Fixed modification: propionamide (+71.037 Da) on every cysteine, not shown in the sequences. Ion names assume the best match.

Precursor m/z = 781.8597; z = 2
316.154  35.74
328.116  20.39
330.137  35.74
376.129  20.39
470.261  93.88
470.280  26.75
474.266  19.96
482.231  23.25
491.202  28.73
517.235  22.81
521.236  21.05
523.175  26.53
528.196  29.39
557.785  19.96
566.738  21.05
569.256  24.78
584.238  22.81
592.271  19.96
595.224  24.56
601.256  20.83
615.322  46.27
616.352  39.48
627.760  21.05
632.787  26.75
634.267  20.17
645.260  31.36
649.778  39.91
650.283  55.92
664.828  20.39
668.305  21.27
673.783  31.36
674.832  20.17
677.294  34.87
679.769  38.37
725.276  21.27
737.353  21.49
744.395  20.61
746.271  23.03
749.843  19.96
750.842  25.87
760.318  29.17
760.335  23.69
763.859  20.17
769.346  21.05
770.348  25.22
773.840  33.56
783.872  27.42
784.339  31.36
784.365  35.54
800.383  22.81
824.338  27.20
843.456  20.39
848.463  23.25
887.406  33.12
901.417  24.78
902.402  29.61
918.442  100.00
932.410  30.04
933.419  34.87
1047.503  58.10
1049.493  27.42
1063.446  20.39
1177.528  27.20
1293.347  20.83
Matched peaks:
| m/z | ion |
|---|---|
| 316.154 | b3 |
| 616.352 | y5 |
| 645.260 | b6 |
| 664.828 | y11-18^2 |
| 744.395 | y6 |
| 901.417 | y7-17 |
| 918.442 | y7 |
| 1047.503 | y8 |
Candidate: TDVAEECQNNQLK (0.70) / something unlisted (0.30)
Measured neutral mass: 1561.705 Da

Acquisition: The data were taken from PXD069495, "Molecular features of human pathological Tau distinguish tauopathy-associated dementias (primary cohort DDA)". Sample: Homo sapiens. Digestion protease: trypsin. Spectra were acquired on timsTOF Pro.